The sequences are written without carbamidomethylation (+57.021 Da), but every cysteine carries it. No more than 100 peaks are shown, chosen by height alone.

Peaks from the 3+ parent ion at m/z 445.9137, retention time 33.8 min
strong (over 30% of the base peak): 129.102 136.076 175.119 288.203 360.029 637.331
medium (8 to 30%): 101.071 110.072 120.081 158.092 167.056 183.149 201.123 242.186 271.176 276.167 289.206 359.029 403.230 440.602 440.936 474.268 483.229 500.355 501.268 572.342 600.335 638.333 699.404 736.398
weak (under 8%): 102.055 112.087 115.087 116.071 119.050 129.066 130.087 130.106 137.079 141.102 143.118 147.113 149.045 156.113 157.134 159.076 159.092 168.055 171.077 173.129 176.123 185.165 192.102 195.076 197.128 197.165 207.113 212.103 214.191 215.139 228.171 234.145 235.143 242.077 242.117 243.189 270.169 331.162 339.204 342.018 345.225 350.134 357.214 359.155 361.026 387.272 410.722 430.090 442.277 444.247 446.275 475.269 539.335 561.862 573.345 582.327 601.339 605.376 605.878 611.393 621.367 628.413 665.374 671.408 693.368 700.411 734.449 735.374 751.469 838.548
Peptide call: KLDSGVVYADIR (confidence 0.99)
Formula: C59H98N16O19
Monoisotopic mass: 1334.7194 Da
Share of listed intensity explained: 50%
Cleavages seen: 10 of 11
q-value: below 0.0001
Protein match: peptidylprolyl isomerase (PTTT1_LOCUS1985, A0A8J9RY31)
Location: 14-25
Species: Phaeodactylum tricornutum
Residues whose order the peaks leave open: K1-L2
Peak assignments: 288.203 -> y2; 136.076 -> imm(Y); 175.119 -> y1; 637.331 -> y5; 600.335 -> b6; 474.268 -> y4; 403.230 -> y3; 289.206 -> y2 13C; 572.342 -> a6; 638.333 -> y5 13C; 699.404 -> b7; 501.268 -> b5; 158.092 -> y1-NH3; 271.176 -> y2-NH3; 242.186 -> b2; 736.398 -> y6; 601.339 -> b6 13C; 359.155 -> int. DSGV; 137.079 -> imm(Y) 13C; 475.269 -> y4 13C; 582.327 -> b6-H2O; 350.134 -> int. YAD; 112.087 -> imm(R-NH3); 357.214 -> b3; 573.345 -> a6 13C; 339.204 -> b3-H2O; 671.408 -> a7; 243.189 -> b2 13C; 214.191 -> a2; 700.411 -> b7 13C; 444.247 -> b4; 176.123 -> y1 13C

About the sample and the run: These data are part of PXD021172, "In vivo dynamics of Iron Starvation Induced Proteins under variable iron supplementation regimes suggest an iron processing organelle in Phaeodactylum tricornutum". Source organism: Phaeodactylum tricornutum. The sample: material: cells. Peptides were generated by digestion with trypsin. Instrument = Q Exactive Plus.